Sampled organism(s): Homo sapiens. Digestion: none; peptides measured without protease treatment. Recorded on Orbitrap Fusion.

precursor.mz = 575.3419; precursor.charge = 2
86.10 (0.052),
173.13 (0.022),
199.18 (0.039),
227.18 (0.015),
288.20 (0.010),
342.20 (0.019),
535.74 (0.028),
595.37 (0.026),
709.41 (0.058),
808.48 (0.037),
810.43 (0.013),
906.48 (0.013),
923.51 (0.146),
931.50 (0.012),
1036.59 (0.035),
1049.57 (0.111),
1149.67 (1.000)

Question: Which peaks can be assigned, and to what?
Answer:
| m/z | ion |
|---|---|
| 288.20 | y2 |
| 595.37 | y5 |
| 709.41 | y6 |
| 808.48 | y7 |
| 923.51 | y8 |
| 1036.59 | y9 |
| 227.18 | b2 |
| 342.20 | b3 |
| 906.48 | y8-NH3 |
| 199.18 | a2 |
| 86.10 | imm(L/I) |

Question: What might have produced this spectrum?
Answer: LLDVNGHIRL
Probability correct: 99%